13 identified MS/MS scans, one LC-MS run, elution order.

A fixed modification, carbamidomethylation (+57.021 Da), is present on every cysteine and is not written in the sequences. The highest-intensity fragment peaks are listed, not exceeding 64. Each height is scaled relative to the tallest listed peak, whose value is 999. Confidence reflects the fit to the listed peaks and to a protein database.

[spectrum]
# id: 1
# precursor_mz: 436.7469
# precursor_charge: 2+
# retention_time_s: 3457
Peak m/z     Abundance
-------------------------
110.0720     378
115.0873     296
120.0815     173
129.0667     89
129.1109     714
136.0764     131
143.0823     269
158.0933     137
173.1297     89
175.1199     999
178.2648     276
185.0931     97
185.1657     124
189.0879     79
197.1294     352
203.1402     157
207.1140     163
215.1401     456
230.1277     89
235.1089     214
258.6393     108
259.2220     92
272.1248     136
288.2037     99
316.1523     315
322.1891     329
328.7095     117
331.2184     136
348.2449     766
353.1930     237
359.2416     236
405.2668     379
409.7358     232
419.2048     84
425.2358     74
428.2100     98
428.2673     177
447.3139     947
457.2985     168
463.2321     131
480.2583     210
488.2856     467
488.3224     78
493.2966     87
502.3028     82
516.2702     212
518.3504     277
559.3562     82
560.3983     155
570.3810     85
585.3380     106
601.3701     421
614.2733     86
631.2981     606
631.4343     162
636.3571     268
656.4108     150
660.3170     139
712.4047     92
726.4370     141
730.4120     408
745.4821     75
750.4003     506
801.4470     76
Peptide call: AAEIEALR
Match confidence: 0.99
Could also be: none
Explained peaks: 175.1199 y1; 288.2037 y2; 359.2416 y3; 488.2856 y4; 601.3701 y5; 730.4120 y6; 801.4470 y7; 143.0823 b2; 272.1248 b3; 158.0933 y1-NH3; 712.4047 y6-H2O; 115.0873 a2

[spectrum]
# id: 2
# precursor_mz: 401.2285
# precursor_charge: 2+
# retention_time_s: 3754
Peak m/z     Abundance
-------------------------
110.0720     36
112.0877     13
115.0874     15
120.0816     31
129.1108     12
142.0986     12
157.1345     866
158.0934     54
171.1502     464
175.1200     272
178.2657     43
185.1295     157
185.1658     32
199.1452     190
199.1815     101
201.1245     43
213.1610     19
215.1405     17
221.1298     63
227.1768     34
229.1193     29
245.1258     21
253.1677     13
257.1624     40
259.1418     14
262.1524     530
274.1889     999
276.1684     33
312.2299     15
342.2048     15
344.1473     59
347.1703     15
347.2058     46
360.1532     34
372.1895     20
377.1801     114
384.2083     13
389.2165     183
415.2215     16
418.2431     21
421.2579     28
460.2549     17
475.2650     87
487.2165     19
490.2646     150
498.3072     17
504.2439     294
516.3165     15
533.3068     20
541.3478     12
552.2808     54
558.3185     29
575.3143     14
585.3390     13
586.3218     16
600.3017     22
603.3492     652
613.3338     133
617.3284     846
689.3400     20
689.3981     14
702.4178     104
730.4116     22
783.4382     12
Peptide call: AIIDDVR
Match confidence: 0.99
Could also be: none
Explained peaks: 175.1200 y1; 274.1889 y2; 389.2165 y3; 504.2439 y4; 617.3284 y5; 730.4116 y6; 185.1295 b2; 158.0934 y1-NH3; 257.1624 y2-NH3; 372.1895 y3-NH3; 487.2165 y4-NH3; 600.3017 y5-NH3; 157.1345 a2; 199.1815 internal II-CO; 201.1245 internal ID-CO; 227.1768 internal II; 229.1193 internal ID; 342.2048 internal IID; 344.1473 internal IDD; 112.0877 imm(R-NH3)
Probably co-isolated: VVLIDSR, 2+, precursor 401.25. Ions: 199.1452 b2; 262.1524 y2; 312.2299 b3; 377.1801 y3; 490.2646 y4; 603.3492 y5; 702.4178 y6

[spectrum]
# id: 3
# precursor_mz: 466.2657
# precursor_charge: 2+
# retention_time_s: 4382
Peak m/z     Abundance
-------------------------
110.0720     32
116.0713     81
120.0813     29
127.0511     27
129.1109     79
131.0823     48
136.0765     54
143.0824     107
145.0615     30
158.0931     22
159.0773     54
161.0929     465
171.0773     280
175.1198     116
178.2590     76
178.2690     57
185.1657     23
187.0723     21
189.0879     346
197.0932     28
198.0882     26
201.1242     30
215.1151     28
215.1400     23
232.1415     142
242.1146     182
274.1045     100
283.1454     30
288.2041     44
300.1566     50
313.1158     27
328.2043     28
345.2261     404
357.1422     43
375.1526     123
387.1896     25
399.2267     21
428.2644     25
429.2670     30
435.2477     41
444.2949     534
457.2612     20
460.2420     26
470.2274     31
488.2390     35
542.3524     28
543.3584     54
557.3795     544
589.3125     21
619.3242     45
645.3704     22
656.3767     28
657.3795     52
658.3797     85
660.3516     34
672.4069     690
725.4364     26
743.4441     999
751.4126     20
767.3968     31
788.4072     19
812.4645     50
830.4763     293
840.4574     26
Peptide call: TSADLVLGR
Match confidence: 0.99
Could also be: none
Explained peaks: 175.1198 y1; 232.1415 y2; 345.2261 y3; 444.2949 y4; 557.3795 y5; 672.4069 y6; 743.4441 y7; 830.4763 y8; 189.0879 b2; 375.1526 b4; 488.2390 b5; 158.0931 y1-NH3; 215.1151 y2-NH3; 725.4364 y7-H2O; 812.4645 y8-H2O; 171.0773 b2-H2O; 242.1146 b3-H2O; 357.1422 b4-H2O; 470.2274 b5-H2O; 161.0929 a2; 460.2420 a5; 457.2612 parent-H2O^2+; 131.0823 internal SA-CO; 159.0773 internal SA; 187.0723 internal AD; 274.1045 internal SAD; 300.1566 internal ADL; 387.1896 internal SADL; 399.2267 internal ADLV

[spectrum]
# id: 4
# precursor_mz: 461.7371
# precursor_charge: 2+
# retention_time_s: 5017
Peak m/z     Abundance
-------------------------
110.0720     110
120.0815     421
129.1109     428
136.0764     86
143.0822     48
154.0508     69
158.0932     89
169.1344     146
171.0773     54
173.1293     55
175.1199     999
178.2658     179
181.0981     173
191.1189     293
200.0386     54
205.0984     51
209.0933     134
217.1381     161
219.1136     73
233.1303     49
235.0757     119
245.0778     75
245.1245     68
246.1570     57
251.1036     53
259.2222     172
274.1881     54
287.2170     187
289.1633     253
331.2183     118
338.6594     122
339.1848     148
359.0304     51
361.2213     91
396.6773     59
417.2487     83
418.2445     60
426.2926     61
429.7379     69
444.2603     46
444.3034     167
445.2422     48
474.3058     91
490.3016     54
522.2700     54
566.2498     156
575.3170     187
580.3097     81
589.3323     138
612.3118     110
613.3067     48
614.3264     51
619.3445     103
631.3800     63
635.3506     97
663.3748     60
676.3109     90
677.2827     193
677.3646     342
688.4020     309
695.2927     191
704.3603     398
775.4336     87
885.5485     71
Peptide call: AFDDLVSR
Match confidence: 0.98
Could also be: none
Explained peaks: 175.1199 y1; 361.2213 y3; 474.3058 y4; 589.3323 y5; 704.3603 y6; 219.1136 b2; 158.0932 y1-NH3; 245.1245 y2-NH3; 191.1189 a2; 120.0815 imm(F)

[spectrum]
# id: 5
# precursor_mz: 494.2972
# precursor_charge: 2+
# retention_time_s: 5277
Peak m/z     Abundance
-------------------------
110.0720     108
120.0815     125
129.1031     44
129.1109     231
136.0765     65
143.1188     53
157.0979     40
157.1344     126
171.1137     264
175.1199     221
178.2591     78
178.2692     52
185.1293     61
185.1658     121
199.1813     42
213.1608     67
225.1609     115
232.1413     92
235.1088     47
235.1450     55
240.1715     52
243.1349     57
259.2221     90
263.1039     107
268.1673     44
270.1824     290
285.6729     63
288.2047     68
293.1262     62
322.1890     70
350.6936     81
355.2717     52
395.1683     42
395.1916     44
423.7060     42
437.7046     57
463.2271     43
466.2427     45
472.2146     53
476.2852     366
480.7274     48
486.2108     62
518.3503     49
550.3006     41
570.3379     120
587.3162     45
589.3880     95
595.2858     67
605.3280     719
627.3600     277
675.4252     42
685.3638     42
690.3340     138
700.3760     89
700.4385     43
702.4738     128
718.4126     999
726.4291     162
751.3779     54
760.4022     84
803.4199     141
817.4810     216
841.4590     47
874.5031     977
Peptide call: IGVLESTIR
Match confidence: 0.99
Could also be: none
Explained peaks: 175.1199 y1; 288.2047 y2; 476.2852 y4; 605.3280 y5; 718.4126 y6; 817.4810 y7; 874.5031 y8; 171.1137 b2; 270.1824 b3; 587.3162 y5-H2O; 143.1188 a2; 129.1031 internal GV-CO; 157.0979 internal GV; 185.1658 internal VL-CO; 213.1608 internal VL; 243.1349 internal LE

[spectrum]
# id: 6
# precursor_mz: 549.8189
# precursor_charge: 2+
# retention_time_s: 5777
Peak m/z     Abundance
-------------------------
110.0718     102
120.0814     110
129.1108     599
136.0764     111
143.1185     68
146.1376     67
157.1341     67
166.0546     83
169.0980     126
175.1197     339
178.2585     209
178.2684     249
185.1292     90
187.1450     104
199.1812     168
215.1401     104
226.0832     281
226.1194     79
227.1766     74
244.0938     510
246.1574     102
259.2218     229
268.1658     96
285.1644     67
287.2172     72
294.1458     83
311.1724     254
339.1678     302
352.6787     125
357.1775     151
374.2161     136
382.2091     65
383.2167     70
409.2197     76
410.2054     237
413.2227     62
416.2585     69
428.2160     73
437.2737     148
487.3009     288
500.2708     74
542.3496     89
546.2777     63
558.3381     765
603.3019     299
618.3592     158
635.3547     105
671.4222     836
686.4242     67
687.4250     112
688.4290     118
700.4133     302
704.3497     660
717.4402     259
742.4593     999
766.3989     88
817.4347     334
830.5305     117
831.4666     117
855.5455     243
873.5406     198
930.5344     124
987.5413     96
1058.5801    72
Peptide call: ENIALALQAR
Match confidence: 0.99
Could also be: none
Explained peaks: 175.1197 y1; 246.1574 y2; 374.2161 y3; 487.3009 y4; 558.3381 y5; 671.4222 y6; 742.4593 y7; 855.5455 y8; 244.0938 b2; 357.1775 b3; 428.2160 b4; 226.0832 b2-H2O; 339.1678 b3-H2O; 410.2054 b4-H2O; 157.1341 internal IA-CO; 185.1292 internal IA

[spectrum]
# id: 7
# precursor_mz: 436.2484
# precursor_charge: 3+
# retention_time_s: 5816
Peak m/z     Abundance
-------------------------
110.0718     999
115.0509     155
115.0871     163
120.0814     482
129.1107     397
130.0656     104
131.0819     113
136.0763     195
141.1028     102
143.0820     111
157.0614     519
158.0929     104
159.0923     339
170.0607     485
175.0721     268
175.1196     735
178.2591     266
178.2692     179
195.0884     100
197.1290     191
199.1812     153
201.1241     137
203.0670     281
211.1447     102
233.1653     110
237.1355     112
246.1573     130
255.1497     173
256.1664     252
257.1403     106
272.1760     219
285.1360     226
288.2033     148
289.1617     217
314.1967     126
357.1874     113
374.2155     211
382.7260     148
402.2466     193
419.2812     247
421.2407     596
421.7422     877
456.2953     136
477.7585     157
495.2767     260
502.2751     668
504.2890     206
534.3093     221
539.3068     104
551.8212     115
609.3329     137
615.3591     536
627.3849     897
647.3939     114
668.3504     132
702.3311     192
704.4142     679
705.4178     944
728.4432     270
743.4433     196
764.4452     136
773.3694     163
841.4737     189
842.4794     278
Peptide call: WLTAAHPEILR
Match confidence: 0.99
Could also be: none
Explained peaks: 175.1196 y1; 288.2033 y2; 627.3849 y5; 314.1967 y5^2+; 764.4452 y6; 382.7260 y6^2+; 504.2890 y9^2+; 158.0929 y1-NH3; 374.2155 y6-NH3^2+; 551.8212 y10-H2O^2+; 272.1760 a2; 110.0718 imm(H); 159.0923 imm(W)

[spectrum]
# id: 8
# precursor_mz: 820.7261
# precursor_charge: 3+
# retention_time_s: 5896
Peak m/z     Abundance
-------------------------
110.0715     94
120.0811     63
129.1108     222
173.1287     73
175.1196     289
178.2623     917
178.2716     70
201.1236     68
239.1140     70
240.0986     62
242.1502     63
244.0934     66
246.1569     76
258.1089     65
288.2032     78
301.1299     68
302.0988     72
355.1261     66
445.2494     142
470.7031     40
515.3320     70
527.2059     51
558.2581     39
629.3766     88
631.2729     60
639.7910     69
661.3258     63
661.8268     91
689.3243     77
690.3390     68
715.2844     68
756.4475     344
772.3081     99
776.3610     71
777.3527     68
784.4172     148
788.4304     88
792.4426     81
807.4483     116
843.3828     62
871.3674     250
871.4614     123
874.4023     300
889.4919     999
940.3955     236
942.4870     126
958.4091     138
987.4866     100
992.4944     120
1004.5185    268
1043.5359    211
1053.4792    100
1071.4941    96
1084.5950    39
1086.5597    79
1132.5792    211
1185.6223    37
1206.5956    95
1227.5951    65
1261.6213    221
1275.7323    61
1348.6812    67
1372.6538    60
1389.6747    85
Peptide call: THCQTSGVSLQEQDPYNNIIR
Match confidence: 0.99
Could also be: none
Explained peaks: 175.1196 y1; 288.2032 y2; 515.3320 y4; 629.3766 y5; 792.4426 y6; 889.4919 y7; 445.2494 y7^2+; 1004.5185 y8; 1132.5792 y9; 1261.6213 y10; 1389.6747 y11; 239.1140 b2; 527.2059 b4; 715.2844 b6; 772.3081 b7; 871.3674 b8; 958.4091 b9; 1071.4941 b10; 987.4866 y8-NH3; 1372.6538 y11-NH3; 940.3955 b9-H2O; 470.7031 b9-H2O^2+; 1053.4792 b10-H2O; 843.3828 a8; 173.1287 internal SL-CO; 201.1236 internal SL; 240.0986 internal QE-H2O; 242.1502 internal LQ; 244.0934 internal QD; 258.1089 internal QE; 110.0715 imm(H)
Probably co-isolated: FANTYTASPLCAPAR, 2+, precursor 820.40. Ions: 246.1569 y2; 784.4172 y7; 942.4870 y9; 1043.5359 y10; 1206.5956 y11

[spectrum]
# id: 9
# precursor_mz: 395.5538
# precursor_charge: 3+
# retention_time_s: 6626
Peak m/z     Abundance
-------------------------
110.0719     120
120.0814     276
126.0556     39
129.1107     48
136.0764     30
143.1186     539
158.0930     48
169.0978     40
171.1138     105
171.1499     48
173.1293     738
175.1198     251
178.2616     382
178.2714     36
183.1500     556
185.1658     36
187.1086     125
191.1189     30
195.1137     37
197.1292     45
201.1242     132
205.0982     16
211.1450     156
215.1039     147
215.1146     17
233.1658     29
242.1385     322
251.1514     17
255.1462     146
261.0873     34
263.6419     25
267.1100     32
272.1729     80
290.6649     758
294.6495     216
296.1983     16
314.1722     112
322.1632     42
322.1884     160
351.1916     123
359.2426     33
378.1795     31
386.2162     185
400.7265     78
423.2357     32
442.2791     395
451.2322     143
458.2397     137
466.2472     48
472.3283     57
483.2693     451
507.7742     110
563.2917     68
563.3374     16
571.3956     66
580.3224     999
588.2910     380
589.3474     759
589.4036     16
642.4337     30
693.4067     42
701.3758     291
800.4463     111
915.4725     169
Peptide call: AVVDVLHEFR
Match confidence: 0.99
Could also be: none
Explained peaks: 175.1198 y1; 322.1884 y2; 451.2322 y3; 588.2910 y4; 294.6495 y4^2+; 701.3758 y5; 351.1916 y5^2+; 800.4463 y6; 400.7265 y6^2+; 915.4725 y7; 458.2397 y7^2+; 507.7742 y8^2+; 171.1138 b2; 158.0930 y1-NH3; 423.2357 b8-H2O^2+; 143.1186 a2; 314.1722 internal VVD; 110.0719 imm(H); 120.0814 imm(F)

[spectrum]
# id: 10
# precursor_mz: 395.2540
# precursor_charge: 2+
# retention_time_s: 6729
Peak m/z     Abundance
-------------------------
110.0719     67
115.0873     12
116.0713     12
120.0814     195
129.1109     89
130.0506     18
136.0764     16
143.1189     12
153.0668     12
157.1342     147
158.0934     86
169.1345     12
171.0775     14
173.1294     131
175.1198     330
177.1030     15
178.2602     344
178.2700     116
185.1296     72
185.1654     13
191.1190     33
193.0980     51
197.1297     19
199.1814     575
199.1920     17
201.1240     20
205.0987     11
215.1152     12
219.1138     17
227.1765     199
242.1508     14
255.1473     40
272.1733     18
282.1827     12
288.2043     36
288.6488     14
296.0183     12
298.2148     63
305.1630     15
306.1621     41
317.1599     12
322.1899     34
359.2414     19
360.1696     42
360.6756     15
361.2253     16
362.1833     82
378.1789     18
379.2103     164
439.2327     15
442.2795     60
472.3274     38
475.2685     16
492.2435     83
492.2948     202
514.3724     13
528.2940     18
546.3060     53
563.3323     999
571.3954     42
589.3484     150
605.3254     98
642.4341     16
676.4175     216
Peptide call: LLALGFR
Match confidence: 0.95
Could also be: LIALGFR (0.05)
The I/L forms fit the peaks equally well.
Explained peaks for the first candidate: 175.1198 y1; 322.1899 y2; 379.2103 y3; 492.2948 y4; 563.3323 y5; 676.4175 y6; 227.1765 b2; 298.2148 b3; 158.0934 y1-NH3; 305.1630 y2-NH3; 362.1833 y3-NH3; 475.2685 y4-NH3; 546.3060 y5-NH3; 199.1814 a2; 157.1342 internal LA-CO; 177.1030 internal GF-CO; 185.1296 internal LA; 205.0987 internal GF; 242.1508 internal ALG; 120.0814 imm(F)

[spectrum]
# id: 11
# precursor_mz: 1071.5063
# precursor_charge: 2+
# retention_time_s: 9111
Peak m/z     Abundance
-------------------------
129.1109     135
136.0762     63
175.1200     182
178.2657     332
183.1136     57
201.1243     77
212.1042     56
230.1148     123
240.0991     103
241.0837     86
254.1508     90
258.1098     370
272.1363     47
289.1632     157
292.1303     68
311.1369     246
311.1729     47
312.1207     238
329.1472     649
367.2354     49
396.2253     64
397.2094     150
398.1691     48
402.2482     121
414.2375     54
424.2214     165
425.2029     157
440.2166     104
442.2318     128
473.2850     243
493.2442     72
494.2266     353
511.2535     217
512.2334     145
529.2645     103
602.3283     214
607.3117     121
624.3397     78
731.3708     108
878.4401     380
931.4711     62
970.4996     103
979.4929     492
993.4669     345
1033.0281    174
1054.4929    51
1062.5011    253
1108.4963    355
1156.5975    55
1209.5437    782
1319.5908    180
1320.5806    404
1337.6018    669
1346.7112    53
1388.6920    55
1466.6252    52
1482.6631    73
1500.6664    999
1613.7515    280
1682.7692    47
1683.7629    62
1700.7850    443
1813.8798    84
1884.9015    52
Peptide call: QEALSLYQTDDFEEALNR
Match confidence: 0.99
Could also be: none
Explained peaks: 175.1200 y1; 289.1632 y2; 402.2482 y3; 473.2850 y4; 602.3283 y5; 731.3708 y6; 878.4401 y7; 993.4669 y8; 1108.4963 y9; 1209.5437 y10; 1337.6018 y11; 1500.6664 y12; 1613.7515 y13; 1700.7850 y14; 1813.8798 y15; 1884.9015 y16; 258.1098 b2; 329.1472 b3; 442.2318 b4; 529.2645 b5; 272.1363 y2-NH3; 1319.5908 y11-H2O; 1320.5806 y11-NH3; 1482.6631 y12-H2O; 1682.7692 y14-H2O; 1683.7629 y14-NH3; 240.0991 b2-H2O; 241.0837 b2-NH3; 311.1369 b3-H2O; 312.1207 b3-NH3; 424.2214 b4-H2O; 425.2029 b4-NH3; 511.2535 b5-H2O; 512.2334 b5-NH3; 624.3397 b6-H2O; 230.1148 a2; 414.2375 a4; 1062.5011 parent-H2O^2+; 183.1136 internal LS-H2O; 201.1243 internal LS; 292.1303 internal YQ; 136.0762 imm(Y)

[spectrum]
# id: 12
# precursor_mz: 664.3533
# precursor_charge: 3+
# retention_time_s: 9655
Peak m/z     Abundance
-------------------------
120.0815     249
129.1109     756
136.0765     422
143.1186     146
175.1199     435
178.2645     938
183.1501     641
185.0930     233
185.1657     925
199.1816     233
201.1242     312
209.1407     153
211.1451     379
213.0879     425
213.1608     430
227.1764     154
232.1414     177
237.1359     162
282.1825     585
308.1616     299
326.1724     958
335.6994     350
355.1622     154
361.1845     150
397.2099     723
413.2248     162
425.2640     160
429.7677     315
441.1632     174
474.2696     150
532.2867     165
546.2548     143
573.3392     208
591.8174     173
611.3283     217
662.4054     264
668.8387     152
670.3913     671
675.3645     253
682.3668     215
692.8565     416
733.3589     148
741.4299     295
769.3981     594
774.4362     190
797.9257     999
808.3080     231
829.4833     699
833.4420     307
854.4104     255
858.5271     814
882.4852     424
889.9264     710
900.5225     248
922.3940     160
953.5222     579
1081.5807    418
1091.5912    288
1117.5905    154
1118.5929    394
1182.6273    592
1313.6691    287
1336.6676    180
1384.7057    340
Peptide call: DPIAPIAMTQALSAHLEGR
Match confidence: 0.99
Could also be: none
Explained peaks: 175.1199 y1; 232.1414 y2; 361.1845 y3; 474.2696 y4; 611.3283 y5; 682.3668 y6; 769.3981 y7; 882.4852 y8; 953.5222 y9; 1081.5807 y10; 1182.6273 y11; 591.8174 y11^2+; 1313.6691 y12; 1384.7057 y13; 692.8565 y13^2+; 797.9257 y15^2+; 833.4420 y16^2+; 213.0879 b2; 326.1724 b3; 397.2099 b4; 532.2867 y10-H2O^2+; 308.1616 b3-H2O; 185.0930 a2; 282.1825 internal PIA; 413.2248 internal PIAM

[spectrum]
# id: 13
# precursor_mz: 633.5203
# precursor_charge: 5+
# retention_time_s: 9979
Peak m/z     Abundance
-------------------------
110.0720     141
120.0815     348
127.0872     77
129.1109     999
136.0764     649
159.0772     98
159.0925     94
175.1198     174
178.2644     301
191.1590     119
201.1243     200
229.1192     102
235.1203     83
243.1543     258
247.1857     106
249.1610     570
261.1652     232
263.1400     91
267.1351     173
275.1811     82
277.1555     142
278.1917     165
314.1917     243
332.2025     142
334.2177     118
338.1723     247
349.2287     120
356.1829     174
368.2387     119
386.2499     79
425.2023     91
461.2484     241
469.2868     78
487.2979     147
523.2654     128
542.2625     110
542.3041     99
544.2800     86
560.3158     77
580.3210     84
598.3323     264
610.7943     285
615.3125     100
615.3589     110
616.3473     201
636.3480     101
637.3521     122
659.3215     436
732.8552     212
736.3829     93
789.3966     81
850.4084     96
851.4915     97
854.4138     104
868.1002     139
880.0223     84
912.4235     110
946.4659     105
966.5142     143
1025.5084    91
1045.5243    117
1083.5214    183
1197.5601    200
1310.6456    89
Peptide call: YLGDIFDIHGGGLDLIFPHHENEIAQSR
Match confidence: 0.90
Could also be: none
Explained peaks: 175.1198 y1; 461.2484 y4; 946.4659 y8; 1083.5214 y9; 542.2625 y9^2+; 610.7943 y10^2+; 659.3215 y11^2+; 732.8552 y12^2+; 789.3966 y13^2+; 1045.5243 y19^2+; 868.1002 y23^3+; 277.1555 b2; 544.2800 b5-H2O; 249.1610 a2; 110.0720 imm(H); 120.0815 imm(F); 136.0764 imm(Y)

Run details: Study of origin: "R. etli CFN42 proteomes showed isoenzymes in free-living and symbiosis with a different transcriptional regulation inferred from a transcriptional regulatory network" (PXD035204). Taxon: Rhizobium etli CFN 42. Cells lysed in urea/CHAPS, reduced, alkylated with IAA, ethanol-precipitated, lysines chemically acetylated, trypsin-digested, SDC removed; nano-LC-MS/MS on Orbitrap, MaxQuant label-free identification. The sample: strain: CFN42; material: bacteroids from root nodules; setting: symbiosis with Phaseolus vulgaris; time: 18 days post-inoculation. Digestion: trypsin. The measurements used LTQ as the mass spectrometer and HCD for fragmentation.